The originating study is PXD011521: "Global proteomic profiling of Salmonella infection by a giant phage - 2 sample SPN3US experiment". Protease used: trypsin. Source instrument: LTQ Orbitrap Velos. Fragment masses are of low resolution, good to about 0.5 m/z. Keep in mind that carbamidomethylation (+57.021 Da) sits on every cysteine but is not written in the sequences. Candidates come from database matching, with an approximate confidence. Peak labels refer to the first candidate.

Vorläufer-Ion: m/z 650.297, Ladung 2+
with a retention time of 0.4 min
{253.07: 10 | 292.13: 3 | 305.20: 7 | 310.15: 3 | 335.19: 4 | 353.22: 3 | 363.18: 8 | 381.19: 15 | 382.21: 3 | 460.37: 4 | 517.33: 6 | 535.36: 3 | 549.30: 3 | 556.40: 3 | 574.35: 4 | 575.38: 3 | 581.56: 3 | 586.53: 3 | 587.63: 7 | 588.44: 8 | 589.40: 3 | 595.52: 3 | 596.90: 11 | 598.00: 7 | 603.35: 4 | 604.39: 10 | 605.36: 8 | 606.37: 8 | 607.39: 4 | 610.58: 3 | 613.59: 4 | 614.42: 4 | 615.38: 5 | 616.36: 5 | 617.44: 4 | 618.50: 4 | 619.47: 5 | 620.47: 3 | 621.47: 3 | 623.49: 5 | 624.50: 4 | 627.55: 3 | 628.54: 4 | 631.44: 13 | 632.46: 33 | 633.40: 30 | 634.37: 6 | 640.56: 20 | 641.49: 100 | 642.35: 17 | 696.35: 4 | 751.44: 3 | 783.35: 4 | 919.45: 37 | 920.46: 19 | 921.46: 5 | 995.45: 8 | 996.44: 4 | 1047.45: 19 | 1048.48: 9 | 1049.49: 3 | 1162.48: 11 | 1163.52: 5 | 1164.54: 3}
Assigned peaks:
305.20	y3 +GTK
517.33	y5 +PD
604.39	y6 +S
751.44	y7 +F
919.45	y9 +PA
1047.45	y11 +GA
1162.48	y12 +N(+0.98)
253.07	b2 +HN(+0.98)
310.15	b3 +G
381.19	b4 +A
549.30	b6 +PA
696.35	b7 +F
783.35	b8 +S
995.45	b10 +PD
292.13	b3-18
363.18	b4-18
353.22	a4
641.49	prec-18^2+
382.21	b4 isotope
920.46	y9 isotope
996.44	b10 isotope
1048.48	y11 isotope
1163.52	y12 isotope
Best candidate: HN(+0.98)GAPAFSPDGTK
Chance of being right: 99%
Modified residues: deamidation on N2 | Chemical formula: C56H82N16O20 | Calculated mass: 1298.5891 Da | Explained intensity: 52% | Bonds covered: 8 of 12 | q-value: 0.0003 | Neutral mass: 1298.579 Da | Order not shown by the fragments: P5-A6, P9-D10, G11-K13